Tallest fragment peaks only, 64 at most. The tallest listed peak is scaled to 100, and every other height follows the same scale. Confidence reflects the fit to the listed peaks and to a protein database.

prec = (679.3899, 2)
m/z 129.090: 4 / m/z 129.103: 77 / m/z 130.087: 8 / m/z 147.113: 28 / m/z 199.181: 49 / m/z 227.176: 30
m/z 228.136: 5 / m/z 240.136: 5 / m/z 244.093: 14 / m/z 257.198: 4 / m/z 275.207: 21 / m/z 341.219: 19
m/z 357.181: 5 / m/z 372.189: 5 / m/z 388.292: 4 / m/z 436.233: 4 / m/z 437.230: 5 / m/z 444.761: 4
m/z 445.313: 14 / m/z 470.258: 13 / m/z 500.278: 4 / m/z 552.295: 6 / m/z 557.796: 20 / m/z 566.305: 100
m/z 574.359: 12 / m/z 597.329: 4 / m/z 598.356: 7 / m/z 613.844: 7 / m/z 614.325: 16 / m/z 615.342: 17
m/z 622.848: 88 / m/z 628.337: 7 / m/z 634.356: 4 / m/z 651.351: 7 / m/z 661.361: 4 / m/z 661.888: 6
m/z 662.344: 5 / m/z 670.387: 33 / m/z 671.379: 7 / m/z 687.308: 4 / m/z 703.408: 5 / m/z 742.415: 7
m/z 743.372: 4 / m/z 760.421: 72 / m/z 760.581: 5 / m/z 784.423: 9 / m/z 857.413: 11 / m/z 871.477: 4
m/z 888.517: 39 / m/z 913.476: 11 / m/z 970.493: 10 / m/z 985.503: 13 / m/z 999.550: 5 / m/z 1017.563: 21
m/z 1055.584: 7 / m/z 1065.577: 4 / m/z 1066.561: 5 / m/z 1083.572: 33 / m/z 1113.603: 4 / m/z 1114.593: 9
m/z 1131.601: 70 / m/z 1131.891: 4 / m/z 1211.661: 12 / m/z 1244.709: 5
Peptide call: ILNEKGEEGLKK - 0.99
Formula: C59H104N16O20
Explained intensity: 82%
Protein match: Putative asparagine synthetase [glutamine-hydrolyzing] (asnB, Q6LYS0)
Position in protein: 386-397
Neutral mass: 1356.765 Da
Explained peaks:
mz,ion
147.113,y1
275.207,y2
388.292,y3
445.313,y4
574.359,y5
703.408,y6
760.421,y7
888.517,y8
444.761,y8++
1017.563,y9
1131.601,y10
566.305,y10++
622.848,y11++
227.176,b2
341.219,b3
470.258,b4
598.356,b5
784.423,b7
970.493,b9
1083.572,b10
1211.661,b11
129.103,y1-H2O
130.087,y1-NH3
257.198,y2-H2O
742.415,y7-H2O
999.550,y9-H2O
500.278,y9-H2O++
1113.603,y10-H2O
557.796,y10-NH3++
613.844,y11-H2O++
597.329,b11-H2O++
199.181,a2
670.387,precursor-H2O++
228.136,internal LN
244.093,internal NE
372.189,internal NEK

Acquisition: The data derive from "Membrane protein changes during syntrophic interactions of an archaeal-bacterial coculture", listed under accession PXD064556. The study's record names Nitratidesulfovibrio vulgaris str. Hildenborough and Methanococcus maripaludis S2. The sample: treatment: monoculture; material: whole cells; medium: CCMA medium, anaerobic, 37 °C; time: stationary phase. The protease used was trypsin. Run on Orbitrap Exploris 480, fragmented with HCD.